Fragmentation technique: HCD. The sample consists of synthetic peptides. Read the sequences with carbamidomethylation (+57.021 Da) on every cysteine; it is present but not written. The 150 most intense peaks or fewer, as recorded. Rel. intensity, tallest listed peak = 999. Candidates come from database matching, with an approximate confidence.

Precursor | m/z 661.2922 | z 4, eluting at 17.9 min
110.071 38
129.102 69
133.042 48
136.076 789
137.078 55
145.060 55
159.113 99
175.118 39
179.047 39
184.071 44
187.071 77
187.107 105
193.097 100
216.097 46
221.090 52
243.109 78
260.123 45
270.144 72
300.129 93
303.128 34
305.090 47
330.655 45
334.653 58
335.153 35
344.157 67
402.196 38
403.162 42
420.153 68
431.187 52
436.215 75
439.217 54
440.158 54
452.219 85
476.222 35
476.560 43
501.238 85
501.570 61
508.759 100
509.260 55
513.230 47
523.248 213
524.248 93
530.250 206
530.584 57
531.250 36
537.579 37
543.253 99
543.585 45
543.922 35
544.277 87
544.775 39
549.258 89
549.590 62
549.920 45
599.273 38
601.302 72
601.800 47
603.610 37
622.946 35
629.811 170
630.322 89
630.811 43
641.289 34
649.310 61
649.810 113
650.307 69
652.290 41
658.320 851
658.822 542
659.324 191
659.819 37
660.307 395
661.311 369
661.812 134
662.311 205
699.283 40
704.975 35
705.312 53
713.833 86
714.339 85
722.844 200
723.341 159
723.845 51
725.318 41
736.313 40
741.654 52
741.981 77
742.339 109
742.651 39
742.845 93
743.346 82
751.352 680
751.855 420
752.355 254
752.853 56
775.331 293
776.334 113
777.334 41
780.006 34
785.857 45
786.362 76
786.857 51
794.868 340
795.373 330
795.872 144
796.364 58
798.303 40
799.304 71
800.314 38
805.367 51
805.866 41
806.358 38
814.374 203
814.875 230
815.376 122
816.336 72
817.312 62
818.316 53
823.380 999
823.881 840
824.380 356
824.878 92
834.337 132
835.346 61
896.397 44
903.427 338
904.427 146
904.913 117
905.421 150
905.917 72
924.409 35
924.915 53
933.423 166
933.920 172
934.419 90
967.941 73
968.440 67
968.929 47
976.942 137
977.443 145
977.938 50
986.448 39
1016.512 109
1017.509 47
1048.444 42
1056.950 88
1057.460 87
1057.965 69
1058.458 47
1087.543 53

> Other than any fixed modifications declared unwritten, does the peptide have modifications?
None.

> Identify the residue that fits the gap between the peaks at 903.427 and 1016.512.
Delta = 113.085; match: leucine or isoleucine (L/I) (residue mass 113.084).

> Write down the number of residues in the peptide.
26 amino acid residues.

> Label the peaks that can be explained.
H immonium = 110.071, C(cam) immonium = 133.042, Y immonium = 136.076, Y immonium 13C = 137.078, int(SG) = 145.060, a2 = 159.113, y1 = 175.118, int(GE) = 187.071, b2 = 187.107, int(GY-28) = 193.097, int(TN) = 216.097, int(GY) = 221.090, int(NQ) = 243.109, b3-18 = 270.144, int(GGNA) = 300.129, int(STN) = 303.128, int(CSG) = 305.090, y6^2 = 330.655, int(TNQ) = 344.157, b4 = 402.196, int(STNQ) = 431.187, y4 = 436.215, y13^3 = 439.217, y8^2 = 452.219, y15^3 = 501.238, y15^3 13C = 501.570, y9^2 = 508.759, y9^2 13C = 509.260, b5-17 = 513.230, y5 = 523.248, y5 13C = 524.248, b5 = 530.250, b5 13C = 531.250, y10^2 = 544.277, y10^2 13C = 544.775, y17^3 = 549.258, y17^3 13C = 549.590, y17^3 13C2 = 549.920, y11^2 = 601.302, y11^2 13C = 601.800, y18^3 = 603.610, y12^2 = 629.811, y13-18^2 = 649.310, y13-17^2 = 649.810, y13-17^2 13C = 650.307, y13^2 = 658.320, y13^2 13C = 658.822, y13^2 13C2 = 659.324, y21^3 = 704.975, y21^3 13C = 705.312, y14-18^2 = 713.833, y14-18^2 13C = 714.339, y14^2 = 722.844, y14^2 13C = 723.341, y14^2 13C2 = 723.845, y15-18^2 = 742.339, y15-18^2 13C = 742.845, y15-18^2 13C2 = 743.346, y15^2 = 751.352, y15^2 13C = 751.855, y15^2 13C2 = 752.355, y15^2 13C3 = 752.853, y7 = 775.331, y7 13C = 776.334, y7 13C2 = 777.334, y16-18^2 = 785.857, y16-17^2 = 786.362, y16-17^2 13C = 786.857, y16^2 = 794.868, y16^2 13C = 795.373, y16^2 13C2 = 795.872, y17-18^2 = 814.374, y17-17^2 = 814.875, y17-17^2 13C = 815.376, b8-18 = 816.336, b8-17 = 817.312, b8-17 13C = 818.316, y17^2 = 823.380, y17^2 13C = 823.881, y17^2 13C2 = 824.380, y17^2 13C3 = 824.878, b8 = 834.337, b8 13C = 835.346, y18-17^2 = 896.397, y8 = 903.427, y8 13C = 904.427, y18^2 = 904.913, y18^2 13C = 905.421, y18^2 13C2 = 905.917, y19-18^2 = 924.409, y19-17^2 = 924.915, y19^2 = 933.423, y19^2 13C = 933.920, y19^2 13C2 = 934.419, y20-18^2 = 967.941, y20-18^2 13C = 968.440, y20^2 = 976.942, y20^2 13C = 977.443, y20^2 13C2 = 977.938, y9 = 1016.512, y9 13C = 1017.509, y21-17^2 = 1048.444, y21^2 = 1056.950, y21^2 13C = 1057.460, y21^2 13C2 = 1057.965, y21^2 13C3 = 1058.458, y10 = 1087.543

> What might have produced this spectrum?
VSTNQCSGYGSGEGGNAIKDHSSSSR - very strong

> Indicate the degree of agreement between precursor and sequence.
The calculated m/z comes out at 661.2928, for an error of -1.0 ppm.

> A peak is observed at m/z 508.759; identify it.
The ion observed at m/z 508.759 is y9^2. It represents the last 9 residues (IKDHSSSSR), charge 2+.